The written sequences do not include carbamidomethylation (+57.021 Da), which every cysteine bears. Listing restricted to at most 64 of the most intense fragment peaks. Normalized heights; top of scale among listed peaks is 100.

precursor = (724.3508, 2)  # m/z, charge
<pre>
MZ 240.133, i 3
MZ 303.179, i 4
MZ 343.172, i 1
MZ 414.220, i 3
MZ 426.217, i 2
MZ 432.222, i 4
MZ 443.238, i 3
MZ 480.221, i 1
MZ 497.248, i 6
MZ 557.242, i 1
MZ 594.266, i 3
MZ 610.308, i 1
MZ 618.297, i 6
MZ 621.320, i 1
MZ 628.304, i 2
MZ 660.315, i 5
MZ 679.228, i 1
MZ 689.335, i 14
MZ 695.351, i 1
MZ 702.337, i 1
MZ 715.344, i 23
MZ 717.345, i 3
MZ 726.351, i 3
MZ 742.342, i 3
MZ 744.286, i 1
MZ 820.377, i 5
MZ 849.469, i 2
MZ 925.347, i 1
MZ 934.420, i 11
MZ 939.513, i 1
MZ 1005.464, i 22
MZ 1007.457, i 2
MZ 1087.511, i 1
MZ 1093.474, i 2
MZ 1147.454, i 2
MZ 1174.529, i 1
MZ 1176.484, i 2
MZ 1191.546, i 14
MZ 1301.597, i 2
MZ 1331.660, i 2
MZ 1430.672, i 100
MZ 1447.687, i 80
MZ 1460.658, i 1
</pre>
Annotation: 240.133 [b2-NH3] | 303.179 [y2] | 426.217 [b3-NH3] | 432.222 [y3] | 443.238 [b3] | 497.248 [b4-NH3] | 610.308 [b5-H2O] | 618.297 [y4] | 660.315 [y10++] | 689.335 [y5] | 715.344 [p-H2O++] | 742.342 [b6-NH3] | 820.377 [y6] | 934.420 [y7] | 1005.464 [y8] | 1174.529 [y9-NH3] | 1191.546 [y9] | 1301.597 [y10-H2O] | 1447.687 [p]
Matches:
* QKWANMAWEQR (prob. 99%)
Modifications: none
Molecular formula: C64H94N20O17S
Calculated monoisotopic mass: 1446.6827 Da
Cleavages seen: 9 of 10

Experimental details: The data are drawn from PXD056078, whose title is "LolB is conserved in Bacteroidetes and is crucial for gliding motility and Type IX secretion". Origin (species): Flavobacterium johnsoniae. The sample was digested using trypsin. Source instrument: timsTOF Pro.